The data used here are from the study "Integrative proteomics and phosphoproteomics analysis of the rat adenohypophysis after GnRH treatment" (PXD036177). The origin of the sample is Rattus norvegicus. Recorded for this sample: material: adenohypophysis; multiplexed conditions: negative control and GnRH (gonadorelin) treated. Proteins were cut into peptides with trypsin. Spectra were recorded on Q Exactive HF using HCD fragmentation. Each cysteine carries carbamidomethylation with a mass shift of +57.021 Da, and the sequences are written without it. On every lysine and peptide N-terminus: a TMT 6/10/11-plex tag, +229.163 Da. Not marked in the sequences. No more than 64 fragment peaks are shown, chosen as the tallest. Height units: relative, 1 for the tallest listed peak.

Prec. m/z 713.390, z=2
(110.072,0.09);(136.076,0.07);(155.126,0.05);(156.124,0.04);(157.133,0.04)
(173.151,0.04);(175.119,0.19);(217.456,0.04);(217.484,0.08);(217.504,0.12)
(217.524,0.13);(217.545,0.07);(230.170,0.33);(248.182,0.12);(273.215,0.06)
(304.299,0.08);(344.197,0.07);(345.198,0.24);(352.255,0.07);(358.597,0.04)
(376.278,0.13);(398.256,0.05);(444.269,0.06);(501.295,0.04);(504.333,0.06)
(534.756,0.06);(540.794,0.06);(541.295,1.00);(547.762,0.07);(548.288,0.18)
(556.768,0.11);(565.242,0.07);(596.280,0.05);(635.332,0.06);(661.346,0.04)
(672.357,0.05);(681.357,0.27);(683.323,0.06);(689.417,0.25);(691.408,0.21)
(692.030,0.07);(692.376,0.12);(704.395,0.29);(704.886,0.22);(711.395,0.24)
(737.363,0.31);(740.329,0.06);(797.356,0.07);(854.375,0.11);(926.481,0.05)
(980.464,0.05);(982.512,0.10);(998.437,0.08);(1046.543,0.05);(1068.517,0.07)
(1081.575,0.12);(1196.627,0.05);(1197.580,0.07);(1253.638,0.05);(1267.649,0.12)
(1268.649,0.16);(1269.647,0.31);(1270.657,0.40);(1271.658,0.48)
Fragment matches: 376.278 [y1]; 504.333 [y3]; 689.417 [y5]; 982.512 [y8]; 1081.575 [y9]; 541.295 [y9++]; 345.198 [b1]; 444.269 [b2]; 501.295 [b3]; 737.363 [b5]; 704.395 [parent-H2O++]; 704.886 [parent-NH3++]; 230.170 [intact tag]
Top candidate: DVGVDNAGAK plus a sodium ion in place of a proton (+21.982 Da), site not determined (strong)